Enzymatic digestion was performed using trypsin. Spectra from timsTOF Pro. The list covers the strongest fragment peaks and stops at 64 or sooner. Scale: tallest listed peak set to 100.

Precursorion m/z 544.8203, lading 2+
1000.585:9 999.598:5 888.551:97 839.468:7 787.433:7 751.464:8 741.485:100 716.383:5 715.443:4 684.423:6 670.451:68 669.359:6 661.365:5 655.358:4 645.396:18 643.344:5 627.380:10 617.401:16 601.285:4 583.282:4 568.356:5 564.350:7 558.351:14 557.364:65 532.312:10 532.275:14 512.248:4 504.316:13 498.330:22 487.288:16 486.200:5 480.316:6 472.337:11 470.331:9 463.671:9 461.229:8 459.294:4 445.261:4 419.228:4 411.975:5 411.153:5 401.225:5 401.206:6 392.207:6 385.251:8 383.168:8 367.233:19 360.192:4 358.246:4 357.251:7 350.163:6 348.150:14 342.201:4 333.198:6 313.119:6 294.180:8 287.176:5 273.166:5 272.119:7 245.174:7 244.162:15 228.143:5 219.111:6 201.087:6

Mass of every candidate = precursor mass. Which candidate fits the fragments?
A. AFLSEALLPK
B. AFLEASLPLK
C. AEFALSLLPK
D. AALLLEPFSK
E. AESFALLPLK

Selected: C, AEFALSLLPK. Totals of matched b and y ions: 5 for A, 5 for B, 10 for C, 0 for D and 4 for E.

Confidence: 99%
Fragment ions:
b2: 201.087
internal FA: 219.111
y2: 244.162
b3: 348.150
y3: 357.251
internal FALS: 419.228
y4: 470.331
b5: 532.275
y5: 557.364
y6: 670.451
y7: 741.485
y8: 888.551
y9-H2O: 999.598
y9-NH3: 1000.585